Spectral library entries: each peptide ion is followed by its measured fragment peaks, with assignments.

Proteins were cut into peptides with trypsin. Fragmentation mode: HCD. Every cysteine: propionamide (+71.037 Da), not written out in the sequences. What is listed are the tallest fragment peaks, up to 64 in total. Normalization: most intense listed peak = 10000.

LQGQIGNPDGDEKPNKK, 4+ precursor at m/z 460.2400
129.102   10000 = y1-18
427.229   8379 = b4
486.303   7485 = y4
242.150   7129 = b2
564.287   5605 = y10(2+)
385.135   4294 = internal-PDGD
127.050   4097
213.087   4001 = internal-PD
147.112   3391 = y1
136.076   3337
186.088   3105 = internal-QG
130.086   2793 = y1-17
297.119   2690
299.170   2627 = b3
172.072   2321 = internal-GN
340.197   2294 = internal-KPN
1030.516   2283 = y9
240.133   2172
915.488   2170 = y8
316.198   1870
185.090   1809 = internal-PD-28
225.123   1801 = b2-17
458.247   1791 = y8(2+)
131.118   1782
410.204   1669 = b4-17
256.663   1567
314.146   1554 = internal-QGQ
555.279   1521 = y10-18(2+)
212.103   1388 = internal-NP
743.442   1343 = y6
614.397   1320 = y5
514.178   1307 = internal-PDGDE
169.060   1257
382.209   1256 = internal-IGNP
540.315   1222 = b5
597.338   1207 = b6
175.119   1201
214.946   1140
515.764   1113 = y9(2+)
129.066   1103
468.293   1096 = y4-18
372.224   1089 = y6(2+)
365.184   1055
275.209   1049 = y2
363.218   1031 = y6-18(2+)
285.156   1010 = internal-IGN
642.274   995 = internal-PDGDEK
323.171   984
376.528   964 = y10(3+)
173.056   938 = internal-DG
272.171   909
367.125   898
399.236   888 = a4
694.355   870 = b7-17
230.077   867
248.148   860
197.128   856
467.224   816
183.148   802
580.312   796 = b6-17
579.321   781 = b6-18
469.281   726 = y4-17
143.118   715
412.253   707
Confidence: confident

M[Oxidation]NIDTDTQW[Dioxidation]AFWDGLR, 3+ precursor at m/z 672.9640
345.224   10000 = y3
793.397   9380 = y6
646.329   9292 = y5
174.055   7314
864.435   5488 = y7
460.251   4927 = y4
375.168   4182 = b3
262.085   3542 = b2
175.119   3052 = y1
159.091   2793 = immonium W
146.060   2783
1082.505   2559 = y8
706.269   2319 = b6
202.049   2017
490.196   1880 = b4
1065.468   1167 = y8-17
935.379   1113 = b8
276.134   1041
217.063   1013
1066.488   985
230.112   981 = internal-TQ
807.323   977 = b7
591.240   976 = b5
833.466   942
173.128   930
183.149   879
395.158   878
201.123   836
952.405   819
1052.546   792
917.362   764 = b8-18
953.459   756
789.311   746 = b7-18
185.164   714
228.133   704 = internal-NI
311.171   701 = b3-64
347.174   667 = a3
315.155   665 = y5-17(2+)
934.400   659
277.118   641
212.103   587 = internal-TQ-18
211.144   584
840.398   573
198.087   569 = b2-64
158.092   548 = y1-17
443.225   547 = y4-17
302.113   546 = internal-WD
245.058   529 = b2-17
147.112   528
170.059   526
227.081   515
191.118   506
577.229   506
197.127   492
191.081   481
288.203   481 = y2
175.086   480
310.186   475
214.526   474
328.196   473 = y3-17
459.186   470
736.402   469
231.112   467
779.286   462
Confidence: fairly confident

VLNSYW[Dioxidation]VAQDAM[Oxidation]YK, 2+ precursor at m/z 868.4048
185.165   10000 = a2
842.370   9839 = y7
213.159   6260 = b2
778.373   5615 = y7-64
941.438   4231 = y8
136.076   3918 = immonium Y
643.274   3452 = y5
1159.506   3416 = y9
771.332   3210 = y6
528.248   3167 = y4
202.082   2712 = internal-NS
1322.570   2690 = y10
310.176   2673 = y2
877.442   2583 = y8-64
1095.510   2578 = y9-64
327.202   2455 = b3
457.212   2357 = y3
1409.605   2155 = y11
228.134   1982 = internal-LN
365.146   1954 = internal-NSY
1142.486   1953 = y9-17
1345.609   1919 = y11-64
469.170   1707 = internal-SYW[Dioxidation]
579.278   1643 = y5-64
583.214   1553 = internal-NSYW[Dioxidation]
382.139   1432 = internal-YW[Dioxidation]
1523.640   1412 = y12
754.304   1381 = y6-17
1078.488   1381
1258.578   1302 = y10-64
464.257   1254
1459.649   1240 = y12-64
347.134   1235 = internal-NSY-18
174.087   1223 = internal-NS-28
147.113   1221 = y1
707.338   1201 = y6-64
214.384   1188
129.102   1165 = y1-18
120.081   1132
396.224   1076 = b4-18
414.235   1039 = b4
878.434   1000
174.055   963
481.210   896 = internal-YW[Dioxidation]V
223.108   876 = internal-SY-28
202.050   869
566.189   839
318.145   813 = internal-W[Dioxidation]V
393.214   803 = y3-64
297.156   798 = internal-LNS-18
251.103   754 = internal-SY
682.285   693
795.360   690 = b6
331.203   684
1324.568   668
753.329   649 = y6-18
181.097   641
332.161   637
736.304   637
129.066   629
315.167   628 = internal-LNS
157.061   627
696.291   626
130.087   610 = y1-17
Confidence: fairly confident